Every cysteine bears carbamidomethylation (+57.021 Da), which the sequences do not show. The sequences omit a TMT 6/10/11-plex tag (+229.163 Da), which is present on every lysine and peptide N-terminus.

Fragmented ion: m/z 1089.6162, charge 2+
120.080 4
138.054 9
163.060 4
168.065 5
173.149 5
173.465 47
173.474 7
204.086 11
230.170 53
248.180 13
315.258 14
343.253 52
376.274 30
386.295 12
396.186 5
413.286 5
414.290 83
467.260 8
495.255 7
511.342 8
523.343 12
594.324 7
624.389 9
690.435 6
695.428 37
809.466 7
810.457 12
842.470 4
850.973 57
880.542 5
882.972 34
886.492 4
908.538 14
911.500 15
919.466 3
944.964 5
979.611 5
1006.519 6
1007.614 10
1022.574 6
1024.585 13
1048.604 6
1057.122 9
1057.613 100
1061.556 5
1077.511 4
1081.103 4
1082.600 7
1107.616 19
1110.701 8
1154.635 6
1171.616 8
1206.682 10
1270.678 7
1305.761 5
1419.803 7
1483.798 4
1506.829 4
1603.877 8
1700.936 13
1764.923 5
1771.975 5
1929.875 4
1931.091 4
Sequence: LAPPSNVVM(ox)LTDATFK
Conf.: 0.99
Molecular formula: C93[13C]8H166N20[15N]2O28S | Calculated mass: 2177.2172 Da | Mass error: +0.3 ppm | Intensity explained: 79% | Backbone bonds with an ion: 14 of 15 | Precursor neutral mass: 2177.218 Da
Identified fragments:
376.27  y1
523.34  y2
624.39  y3
810.46  y5
911.50  y6
1024.59  y7
1171.62  y8
1270.68  y9
1764.92  y14
882.97  y14 2+
343.25  b1
414.29  b2
511.34  b3
695.43  b5
809.47  b6
908.54  b7
1007.61  b8
1154.64  b9
1483.80  b12
1107.62  y8-CH4SO
1206.68  y9-CH4SO
1305.76  y10-CH4SO
1419.80  y11-CH4SO
1506.83  y12-CH4SO
1603.88  y13-CH4SO
1700.94  y14-CH4SO
850.97  y14-CH4SO 2+
1771.98  y15-CH4SO
315.26  a1
386.30  a2
880.54  a7
979.61  a8
1057.61  parent-CH4SO 2+
1081.10  parent-NH3 2+
396.19  internal PPSN
495.26  internal PPSNV
594.32  internal PPSNVV
120.08  F immonium
230.17  intact tag

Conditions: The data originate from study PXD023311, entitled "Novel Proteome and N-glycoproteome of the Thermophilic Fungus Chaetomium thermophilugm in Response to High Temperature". Sample: Thermochaetoides thermophila. Experimental condition: strain: CGMCC 3.17990; material: mycelium; medium: CCM medium; time: 3 days growth; temperature: 30, 50 and 55 °C mixed in one TMT set; fraction: 16. The digestion used trypsin. The instrument in this experiment was Q Exactive Plus; ions were fragmented by HCD.